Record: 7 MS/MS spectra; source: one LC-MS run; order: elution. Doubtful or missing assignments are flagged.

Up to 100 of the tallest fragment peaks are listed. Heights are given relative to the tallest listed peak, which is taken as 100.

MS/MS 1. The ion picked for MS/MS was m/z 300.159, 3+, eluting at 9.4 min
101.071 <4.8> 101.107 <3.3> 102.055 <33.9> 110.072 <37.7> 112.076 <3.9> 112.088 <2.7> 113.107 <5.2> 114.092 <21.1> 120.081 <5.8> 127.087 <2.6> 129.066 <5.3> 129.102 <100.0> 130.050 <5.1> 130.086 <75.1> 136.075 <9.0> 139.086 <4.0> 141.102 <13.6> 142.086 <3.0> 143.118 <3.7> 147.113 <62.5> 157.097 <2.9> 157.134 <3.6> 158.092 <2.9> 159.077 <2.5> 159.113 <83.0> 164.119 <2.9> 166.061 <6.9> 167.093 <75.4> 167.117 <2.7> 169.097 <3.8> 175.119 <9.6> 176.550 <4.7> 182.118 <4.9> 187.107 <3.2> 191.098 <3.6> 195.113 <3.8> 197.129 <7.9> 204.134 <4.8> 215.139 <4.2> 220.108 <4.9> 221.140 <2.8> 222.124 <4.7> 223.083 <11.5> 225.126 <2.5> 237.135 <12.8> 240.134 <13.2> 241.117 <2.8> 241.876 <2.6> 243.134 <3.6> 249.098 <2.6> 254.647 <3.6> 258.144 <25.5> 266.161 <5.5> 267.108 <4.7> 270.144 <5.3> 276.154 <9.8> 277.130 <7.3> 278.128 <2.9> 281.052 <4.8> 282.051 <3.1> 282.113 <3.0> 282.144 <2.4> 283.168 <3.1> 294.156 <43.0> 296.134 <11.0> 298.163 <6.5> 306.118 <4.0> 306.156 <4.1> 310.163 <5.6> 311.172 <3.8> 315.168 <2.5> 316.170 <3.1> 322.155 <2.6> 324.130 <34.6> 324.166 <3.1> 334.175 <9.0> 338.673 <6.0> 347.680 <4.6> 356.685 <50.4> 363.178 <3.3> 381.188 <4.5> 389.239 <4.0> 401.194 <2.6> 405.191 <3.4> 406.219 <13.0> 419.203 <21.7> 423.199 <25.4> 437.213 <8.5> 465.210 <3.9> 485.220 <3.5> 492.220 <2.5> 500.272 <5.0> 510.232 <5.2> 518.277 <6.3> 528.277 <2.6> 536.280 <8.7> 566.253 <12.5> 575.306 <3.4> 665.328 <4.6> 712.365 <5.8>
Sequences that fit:
* SVH[+57.0215]ELEK [75%]
Peak assignments:
mz,ion
147.113,y1
276.154,y2
389.239,y3
518.277,y4
712.365,y5
356.685,y5^2+
406.219,y6^2+
187.107,b2
381.188,b3
191.098,b3^2+
510.232,b4
129.102,y1-H2O
130.086,y1-NH3
258.144,y2-H2O
500.272,y4-H2O
347.680,y5-H2O^2+
169.097,b2-H2O
363.178,b3-H2O
492.220,b4-H2O
159.113,a2
294.156,p-H2O^3+
215.139,EL-CO internal
225.126,EL-H2O internal
243.134,EL internal
296.134,H[+57.0215]E-CO internal
306.118,H[+57.0215]E-H2O internal
324.130,H[+57.0215]E internal
405.191,VH[+57.0215]E-H2O internal
419.203,H[+57.0215]EL-H2O internal
423.199,VH[+57.0215]E internal
437.213,H[+57.0215]EL internal
536.280,VH[+57.0215]EL internal
566.253,H[+57.0215]ELE internal
101.107,K immonium
102.055,E immonium
110.072,H immonium

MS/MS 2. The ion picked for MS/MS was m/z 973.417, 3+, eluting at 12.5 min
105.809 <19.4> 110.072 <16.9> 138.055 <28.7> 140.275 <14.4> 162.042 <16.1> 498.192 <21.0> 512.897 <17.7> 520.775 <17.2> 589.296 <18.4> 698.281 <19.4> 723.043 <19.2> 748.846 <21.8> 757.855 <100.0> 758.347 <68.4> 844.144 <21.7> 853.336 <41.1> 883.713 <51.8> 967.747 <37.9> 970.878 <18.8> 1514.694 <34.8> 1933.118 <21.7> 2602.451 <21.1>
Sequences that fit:
* GSSEHAESENLDM[+15.9949]PPEDETKEGAGEQK picked at isotope +1 [60%]
Peak assignments:
mz,ion
589.296,y6
1514.694,y14
757.855,y14^2+
498.192,b5
698.281,b7
748.846,y14-H2O^2+
110.072,H immonium

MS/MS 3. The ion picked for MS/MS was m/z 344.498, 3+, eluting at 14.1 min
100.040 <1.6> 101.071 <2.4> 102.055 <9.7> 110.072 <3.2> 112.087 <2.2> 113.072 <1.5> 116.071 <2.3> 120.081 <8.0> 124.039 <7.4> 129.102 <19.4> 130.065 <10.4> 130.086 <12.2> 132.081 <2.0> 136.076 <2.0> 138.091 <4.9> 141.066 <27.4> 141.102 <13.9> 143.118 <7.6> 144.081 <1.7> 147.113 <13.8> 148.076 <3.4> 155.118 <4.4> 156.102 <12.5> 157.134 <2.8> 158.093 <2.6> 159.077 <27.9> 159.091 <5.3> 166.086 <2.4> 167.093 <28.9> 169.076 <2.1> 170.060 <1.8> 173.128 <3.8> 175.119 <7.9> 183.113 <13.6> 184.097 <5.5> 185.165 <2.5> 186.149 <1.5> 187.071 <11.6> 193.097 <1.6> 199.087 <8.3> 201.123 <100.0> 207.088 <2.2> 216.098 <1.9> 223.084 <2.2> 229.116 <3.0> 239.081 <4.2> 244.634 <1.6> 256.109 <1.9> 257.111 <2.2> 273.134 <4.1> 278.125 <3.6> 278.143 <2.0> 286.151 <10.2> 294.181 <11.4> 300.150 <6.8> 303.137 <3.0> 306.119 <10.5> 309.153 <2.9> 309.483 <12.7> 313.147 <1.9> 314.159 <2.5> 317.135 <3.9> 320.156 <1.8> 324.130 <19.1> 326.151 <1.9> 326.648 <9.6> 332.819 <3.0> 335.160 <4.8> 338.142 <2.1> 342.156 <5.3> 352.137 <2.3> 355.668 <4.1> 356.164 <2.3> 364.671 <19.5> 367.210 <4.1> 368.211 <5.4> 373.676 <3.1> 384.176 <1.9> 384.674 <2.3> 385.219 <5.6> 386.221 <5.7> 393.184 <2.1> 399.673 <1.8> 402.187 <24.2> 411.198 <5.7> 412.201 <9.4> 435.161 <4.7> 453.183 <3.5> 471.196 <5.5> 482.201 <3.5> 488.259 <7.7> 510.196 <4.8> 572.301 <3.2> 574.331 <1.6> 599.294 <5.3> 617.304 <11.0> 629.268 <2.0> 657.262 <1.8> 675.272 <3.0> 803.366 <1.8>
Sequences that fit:
* DLGEEH[+57.0215]FK [90%]
Intensity explained: 39%
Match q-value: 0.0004
Protein: Albumin (ALB, P02769)
Protein positions: 37-44
Order not fixed by the main ion series: D1-L2
Peak assignments:
mz,ion
147.113,y1
294.181,y2
488.259,y3
244.634,y3^2+
617.304,y4
309.153,y4^2+
373.676,y5^2+
803.366,y6
402.187,y6^2+
229.116,b2
129.102,y1-H2O
130.086,y1-NH3
599.294,y4-H2O
300.150,y4-H2O^2+
364.671,y5-H2O^2+
393.184,y6-H2O^2+
201.123,a2
471.196,EH[+57.0215]F internal
510.196,GEEH[+57.0215] internal
102.055,E immonium
110.072,H immonium
120.081,F immonium

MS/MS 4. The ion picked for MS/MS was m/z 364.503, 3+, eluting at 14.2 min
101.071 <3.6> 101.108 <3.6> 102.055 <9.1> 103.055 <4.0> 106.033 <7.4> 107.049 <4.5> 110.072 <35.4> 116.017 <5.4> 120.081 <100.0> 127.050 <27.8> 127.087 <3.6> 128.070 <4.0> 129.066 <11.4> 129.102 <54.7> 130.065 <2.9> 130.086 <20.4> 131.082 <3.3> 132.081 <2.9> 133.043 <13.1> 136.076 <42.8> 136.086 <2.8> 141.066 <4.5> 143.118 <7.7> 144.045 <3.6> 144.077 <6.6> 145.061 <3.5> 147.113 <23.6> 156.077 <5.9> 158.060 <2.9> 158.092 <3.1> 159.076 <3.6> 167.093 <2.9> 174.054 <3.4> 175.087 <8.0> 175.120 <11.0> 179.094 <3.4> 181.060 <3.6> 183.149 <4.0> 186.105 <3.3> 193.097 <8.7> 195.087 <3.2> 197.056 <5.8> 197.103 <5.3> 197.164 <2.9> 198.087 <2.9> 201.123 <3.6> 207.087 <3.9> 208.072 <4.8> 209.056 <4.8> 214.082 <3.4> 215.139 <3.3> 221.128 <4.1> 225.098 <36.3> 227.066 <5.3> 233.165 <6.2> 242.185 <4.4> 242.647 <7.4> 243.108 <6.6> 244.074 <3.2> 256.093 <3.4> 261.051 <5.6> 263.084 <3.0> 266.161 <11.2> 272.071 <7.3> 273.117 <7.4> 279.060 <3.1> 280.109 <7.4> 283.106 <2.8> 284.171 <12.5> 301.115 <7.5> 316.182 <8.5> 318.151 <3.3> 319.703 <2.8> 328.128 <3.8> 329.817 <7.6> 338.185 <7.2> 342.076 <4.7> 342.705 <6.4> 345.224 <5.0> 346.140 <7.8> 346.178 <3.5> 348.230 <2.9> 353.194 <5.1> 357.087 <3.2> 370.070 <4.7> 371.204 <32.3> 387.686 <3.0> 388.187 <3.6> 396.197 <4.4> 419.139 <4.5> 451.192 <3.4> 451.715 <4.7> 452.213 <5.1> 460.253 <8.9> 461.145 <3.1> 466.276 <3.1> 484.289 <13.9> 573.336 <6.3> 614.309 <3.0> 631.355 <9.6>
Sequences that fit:
* [+57.0215]-NEC[+57.0215]FLSHK [65%]
* NE[+57.0215]C[+57.0215]FLSHK [5%]
Peak assignments (first sequence):
mz,ion
147.113,y1
284.171,y2
371.204,y3
186.105,y3^2+
484.289,y4
242.647,y4^2+
631.355,y5
316.182,y5^2+
396.197,y6^2+
301.115,b2
461.145,b3
129.102,y1-H2O
130.086,y1-NH3
266.161,y2-H2O
353.194,y3-H2O
466.276,y4-H2O
387.686,y6-NH3^2+
451.715,y7-H2O^2+
283.106,b2-H2O
144.077,a1
273.117,a2
338.185,LSH internal
101.108,K immonium
102.055,E immonium
110.072,H immonium
120.081,F immonium
133.043,C(cam) immonium
452.213,y7-H2O^2+ iso1

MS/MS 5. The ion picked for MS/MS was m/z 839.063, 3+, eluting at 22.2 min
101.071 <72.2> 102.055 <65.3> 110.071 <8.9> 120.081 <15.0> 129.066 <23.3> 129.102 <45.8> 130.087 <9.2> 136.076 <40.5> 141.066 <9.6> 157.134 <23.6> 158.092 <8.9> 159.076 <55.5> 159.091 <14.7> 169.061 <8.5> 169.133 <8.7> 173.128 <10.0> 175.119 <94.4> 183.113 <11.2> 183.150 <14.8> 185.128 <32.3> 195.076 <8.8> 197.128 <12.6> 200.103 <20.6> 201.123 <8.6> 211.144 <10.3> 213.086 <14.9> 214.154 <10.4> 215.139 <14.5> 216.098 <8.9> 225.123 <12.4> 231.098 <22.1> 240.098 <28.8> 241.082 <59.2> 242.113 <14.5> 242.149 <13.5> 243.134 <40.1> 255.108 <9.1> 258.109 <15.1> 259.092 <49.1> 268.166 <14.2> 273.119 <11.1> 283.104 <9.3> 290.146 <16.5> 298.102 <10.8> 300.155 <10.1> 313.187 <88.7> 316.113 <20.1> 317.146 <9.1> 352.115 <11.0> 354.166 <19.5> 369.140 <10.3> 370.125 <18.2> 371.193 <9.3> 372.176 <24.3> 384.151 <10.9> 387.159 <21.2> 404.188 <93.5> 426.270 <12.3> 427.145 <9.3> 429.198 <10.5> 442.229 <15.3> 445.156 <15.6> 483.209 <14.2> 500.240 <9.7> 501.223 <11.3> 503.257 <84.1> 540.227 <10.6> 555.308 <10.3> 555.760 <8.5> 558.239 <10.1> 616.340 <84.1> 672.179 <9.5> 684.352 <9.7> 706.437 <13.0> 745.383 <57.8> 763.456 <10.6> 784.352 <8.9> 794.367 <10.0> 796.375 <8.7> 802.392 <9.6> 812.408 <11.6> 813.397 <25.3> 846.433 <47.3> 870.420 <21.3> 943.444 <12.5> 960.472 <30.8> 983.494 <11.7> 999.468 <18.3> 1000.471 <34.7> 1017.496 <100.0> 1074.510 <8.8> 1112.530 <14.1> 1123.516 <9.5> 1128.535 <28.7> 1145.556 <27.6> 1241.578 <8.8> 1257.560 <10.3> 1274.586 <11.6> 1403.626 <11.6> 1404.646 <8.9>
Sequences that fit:
* IAQLEEELE[+57.0215]EEQGNTELVNDR [30%]
* IAQLEEE[+57.0215]LEEEQGNTELVNDR [30%]
* IAQLEE[+57.0215]ELEEEQGNTELVNDR [5%]
* IAQLEEELEE[+57.0215]EQGNTELVNDR [5%]
Peak assignments (first sequence):
mz,ion
175.119,y1
290.146,y2
404.188,y3
503.257,y4
616.340,y5
745.383,y6
846.433,y7
960.472,y8
1017.496,y9
1145.556,y10
1274.586,y11
1403.626,y12
185.128,b2
313.187,b3
426.270,b4
555.308,b5
684.352,b6
813.397,b7
1112.530,b9
1241.578,b10
158.092,y1-NH3
273.119,y2-NH3
387.159,y3-NH3
943.444,y8-NH3
1000.471,y9-NH3
500.240,y9-H2O^2+
1128.535,y10-NH3
1257.560,y11-NH3
796.375,b7-NH3
157.134,a2
200.103,AQ internal
213.086,TE-H2O internal
214.154,QL-CO internal
215.139,LE-CO internal
216.098,NT internal
225.123,LE-H2O internal
231.098,TE internal
240.098,EQ-H2O internal
241.082,EE-H2O internal
242.149,QL internal
243.134,LE internal
258.109,EQ internal
259.092,EE internal
298.102,E[+57.0215]E-H2O internal
300.155,LE[+57.0215] internal
316.113,E[+57.0215]E internal
354.166,LEE-H2O internal
371.193,QLE internal
372.176,LEE internal
427.145,E[+57.0215]EE-H2O internal
429.198,ELE[+57.0215] internal
442.229,AQLE internal
445.156,E[+57.0215]EE internal
558.239,EELE[+57.0215] internal
101.071,Q immonium
102.055,E immonium

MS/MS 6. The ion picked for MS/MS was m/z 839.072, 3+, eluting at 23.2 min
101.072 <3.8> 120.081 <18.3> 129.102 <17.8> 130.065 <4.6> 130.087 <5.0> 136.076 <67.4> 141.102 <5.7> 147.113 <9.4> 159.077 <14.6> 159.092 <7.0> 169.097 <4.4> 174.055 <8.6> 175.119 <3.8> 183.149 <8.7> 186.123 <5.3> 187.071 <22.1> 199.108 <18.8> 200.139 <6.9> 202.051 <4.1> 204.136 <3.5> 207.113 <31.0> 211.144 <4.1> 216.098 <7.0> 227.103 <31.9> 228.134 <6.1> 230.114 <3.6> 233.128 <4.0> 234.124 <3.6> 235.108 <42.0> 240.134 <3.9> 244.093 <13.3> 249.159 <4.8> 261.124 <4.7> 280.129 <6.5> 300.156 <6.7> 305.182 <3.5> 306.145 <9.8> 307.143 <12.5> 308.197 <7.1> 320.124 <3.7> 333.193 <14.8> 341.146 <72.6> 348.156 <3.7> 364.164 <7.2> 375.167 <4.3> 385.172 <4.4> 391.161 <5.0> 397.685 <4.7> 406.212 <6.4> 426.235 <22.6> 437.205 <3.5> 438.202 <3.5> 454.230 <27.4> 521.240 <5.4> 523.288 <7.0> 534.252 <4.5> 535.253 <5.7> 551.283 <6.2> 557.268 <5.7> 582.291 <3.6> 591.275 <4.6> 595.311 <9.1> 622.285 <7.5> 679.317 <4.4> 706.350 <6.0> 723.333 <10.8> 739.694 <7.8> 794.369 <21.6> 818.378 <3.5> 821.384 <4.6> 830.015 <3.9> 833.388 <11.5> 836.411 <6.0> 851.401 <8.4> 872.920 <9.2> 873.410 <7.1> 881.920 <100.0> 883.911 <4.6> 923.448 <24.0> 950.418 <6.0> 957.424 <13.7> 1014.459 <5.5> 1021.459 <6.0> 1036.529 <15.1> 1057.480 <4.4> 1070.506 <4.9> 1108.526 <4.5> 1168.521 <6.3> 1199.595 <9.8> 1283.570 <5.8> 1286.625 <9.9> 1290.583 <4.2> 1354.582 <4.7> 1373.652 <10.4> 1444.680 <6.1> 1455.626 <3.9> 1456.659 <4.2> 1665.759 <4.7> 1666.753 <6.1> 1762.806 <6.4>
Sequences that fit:
* DAIPENLPPLTADFAEDK[+57.0215]DVC[+57.0215]K [70%]
Peak assignments:
mz,ion
147.113,y1
307.143,y2
406.212,y3
521.240,y4
261.124,y4^2+
706.350,y5
821.384,y6
950.418,y7
1021.459,y8
1168.521,y9
1283.570,y10
1354.582,y11
1455.626,y12
1665.759,y14
833.388,y14^2+
1762.806,y15
881.920,y15^2+
1108.526,y19^2+
187.071,b2
300.156,b3
129.102,y1-H2O
130.087,y1-NH3
872.920,y15-H2O^2+
873.410,y15-NH3^2+
622.285,b6-H2O
159.077,a2
308.197,LPP internal
341.146,PEN internal
348.156,FAE internal
454.230,IPEN internal
551.283,PENLP internal
595.311,PPLTAD internal
120.081,F immonium
1666.753,y14 iso1

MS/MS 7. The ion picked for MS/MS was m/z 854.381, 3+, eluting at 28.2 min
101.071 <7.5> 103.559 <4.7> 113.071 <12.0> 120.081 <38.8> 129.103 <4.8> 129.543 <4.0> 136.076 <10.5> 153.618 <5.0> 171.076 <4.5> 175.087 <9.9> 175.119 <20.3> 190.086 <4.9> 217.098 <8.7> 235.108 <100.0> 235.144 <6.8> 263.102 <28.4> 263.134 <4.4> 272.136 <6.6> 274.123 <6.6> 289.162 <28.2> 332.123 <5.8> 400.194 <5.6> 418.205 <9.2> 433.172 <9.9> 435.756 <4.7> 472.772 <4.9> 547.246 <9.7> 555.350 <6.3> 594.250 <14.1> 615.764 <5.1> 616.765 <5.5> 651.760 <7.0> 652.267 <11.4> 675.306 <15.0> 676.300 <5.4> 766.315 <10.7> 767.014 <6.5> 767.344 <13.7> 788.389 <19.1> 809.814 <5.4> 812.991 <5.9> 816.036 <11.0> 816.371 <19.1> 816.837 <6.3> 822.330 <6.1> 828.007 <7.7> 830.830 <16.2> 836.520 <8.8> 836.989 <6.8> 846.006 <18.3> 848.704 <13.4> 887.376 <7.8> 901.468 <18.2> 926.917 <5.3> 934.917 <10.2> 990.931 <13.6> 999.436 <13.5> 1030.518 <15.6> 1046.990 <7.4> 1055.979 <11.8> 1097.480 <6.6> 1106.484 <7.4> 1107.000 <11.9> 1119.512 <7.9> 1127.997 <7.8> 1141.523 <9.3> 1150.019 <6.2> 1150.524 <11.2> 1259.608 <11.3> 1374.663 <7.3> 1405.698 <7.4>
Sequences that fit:
* DFSTLESQLQDTQELLQEENR with a calcium ion in place of two protons (+37.947 Da); the site is not settled [90%]
Protein: Myosin-9 (PAL_GLEAN10015410, L5KG11)
Protein positions: 1323-1343
Peak assignments:
mz,ion
175.119,y1
289.162,y2
418.205,y3
547.246,y4
274.123,y4^2+
675.306,y5
788.389,y6
901.468,y7
1030.518,y8
1259.608,y10
1374.663,y11
999.436,y16^2+
1055.979,y17^2+
1150.019,y19^2+
767.014,y19^3+
816.036,y20^3+
263.102,b2
272.136,y2-NH3
400.194,y3-H2O
990.931,y16-NH3^2+
1046.990,y17-H2O^2+
1141.523,y19-NH3^2+
332.123,b3-H2O
433.172,b4-H2O
235.108,a2
848.704,p-NH3^3+
101.071,Q immonium
120.081,F immonium
767.344,y19^3+ iso1
816.371,y20^3+ iso1
1150.524,y19^2+ iso1

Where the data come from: The sample material stems from Pteropus alecto. The sample: strain: PaKi (bat kidney cell line); material: cell lysate immunoprecipitate; treatment: Sindbis virus (SINV-GFP) infection; dose: MOI 0.5; time: 24 h post infection; extract: J2 anti-dsRNA antibody pull-down. Digest: trypsin. Spectra from Q Exactive HF, fragmentation method HCD.